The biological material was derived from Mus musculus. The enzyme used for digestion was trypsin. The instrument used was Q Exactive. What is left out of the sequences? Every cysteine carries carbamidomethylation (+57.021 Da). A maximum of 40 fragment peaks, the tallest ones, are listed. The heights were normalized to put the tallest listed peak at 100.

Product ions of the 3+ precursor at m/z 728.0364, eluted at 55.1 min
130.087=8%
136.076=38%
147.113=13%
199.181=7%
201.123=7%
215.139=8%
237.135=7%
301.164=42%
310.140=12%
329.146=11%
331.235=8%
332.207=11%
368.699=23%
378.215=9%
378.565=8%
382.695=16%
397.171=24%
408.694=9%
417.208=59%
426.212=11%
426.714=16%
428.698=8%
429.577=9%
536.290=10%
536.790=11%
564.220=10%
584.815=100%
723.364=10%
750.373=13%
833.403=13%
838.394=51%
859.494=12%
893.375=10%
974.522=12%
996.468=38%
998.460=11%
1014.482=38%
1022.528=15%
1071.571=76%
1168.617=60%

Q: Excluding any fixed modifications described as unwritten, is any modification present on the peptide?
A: The answer is no.

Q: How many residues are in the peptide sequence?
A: Residues: 19.

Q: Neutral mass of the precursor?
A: A neutral mass of 2181.087 Da follows from (m/z − 1.00728) × 3.

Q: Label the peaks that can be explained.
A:
130.087 y1-NH3
136.076 Imm-Y
147.113 y1
201.123 y2-NH3
237.135 b2
301.164 b5^2
310.140 int(PPD)
329.146 int(NVD)
331.235 y3
332.207 b3-H2O
382.695 b6^2
397.171 int(PPDS)
417.208 b7-H2O^2
426.212 b7^2
536.290 y10^2
536.790 y10^2 isotope
584.815 y11^2
833.403 b7-H2O
859.494 y8
974.522 y9
996.468 b8-H2O
1014.482 b8
1071.571 y10
1168.617 y11

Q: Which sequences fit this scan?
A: HVLHNYSYPPDSINVDLAK (high)